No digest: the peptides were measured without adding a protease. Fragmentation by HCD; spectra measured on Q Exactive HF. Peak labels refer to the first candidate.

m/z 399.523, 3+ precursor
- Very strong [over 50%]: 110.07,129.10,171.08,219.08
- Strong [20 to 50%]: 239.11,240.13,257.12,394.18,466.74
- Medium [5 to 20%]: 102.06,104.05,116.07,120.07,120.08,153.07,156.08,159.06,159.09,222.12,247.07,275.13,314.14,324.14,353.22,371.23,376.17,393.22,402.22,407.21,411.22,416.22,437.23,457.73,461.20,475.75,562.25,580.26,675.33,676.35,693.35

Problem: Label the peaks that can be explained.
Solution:
120.07  y(1)
257.12  y(2)
394.18  y(3)
580.26  y(4)
693.35  y(5)
411.22  y(6)^2
475.75  y(7)^2
247.07  b(2)
102.06  y(1)-H2O
239.11  y(2)-H2O
376.17  y(3)-H2O
562.25  y(4)-H2O
675.33  y(5)-H2O
402.22  y(6)-H2O^2
466.74  y(7)-H2O^2
219.08  a(2)
275.13  int(HH)
324.14  int(WH)
353.22  int(EKI-H2O)
371.23  int(EKI)
437.23  int(IWH)
461.20  int(WHH)
104.05  immonium M
110.07  immonium H
159.09  immonium W

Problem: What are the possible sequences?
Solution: DMEKIWHHT (confidence 0.99)